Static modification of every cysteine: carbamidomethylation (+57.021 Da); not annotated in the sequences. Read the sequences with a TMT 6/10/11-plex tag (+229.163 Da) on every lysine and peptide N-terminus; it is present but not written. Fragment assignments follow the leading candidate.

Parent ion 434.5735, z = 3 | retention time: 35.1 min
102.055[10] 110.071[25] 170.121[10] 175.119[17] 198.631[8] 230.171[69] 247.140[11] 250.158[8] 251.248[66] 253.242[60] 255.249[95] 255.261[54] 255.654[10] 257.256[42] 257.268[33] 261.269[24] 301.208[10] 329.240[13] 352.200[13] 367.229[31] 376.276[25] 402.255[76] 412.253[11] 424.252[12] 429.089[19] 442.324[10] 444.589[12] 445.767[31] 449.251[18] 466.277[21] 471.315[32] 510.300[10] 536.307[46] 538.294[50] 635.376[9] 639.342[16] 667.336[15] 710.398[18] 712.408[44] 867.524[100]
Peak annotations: 376.28 -> y1+ | 536.31 -> y2+ | 635.38 -> y3+ | 367.23 -> b1+ | 424.25 -> b2+ | 538.29 -> b3+ | 667.34 -> b4+ | 510.30 -> a3+ | 639.34 -> a4+ | 102.06 -> imm E | 110.07 -> imm H | 230.17 -> tag ion
Peptide call: HGNEVCK (0.99)
Mods: only the fixed ones
Elemental formula: C49[13C]8H94N14[15N]2O16S
Mass error: +1.8 ppm
Matched intensity: 27%
Backbone bonds with an ion: 6 of 6
Measured neutral mass: 1300.699 Da

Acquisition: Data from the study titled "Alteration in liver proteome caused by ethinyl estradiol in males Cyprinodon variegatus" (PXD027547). Sample source (organism): Cyprinodon variegatus. Protease used: trypsin. Spectra from LTQ Orbitrap Elite.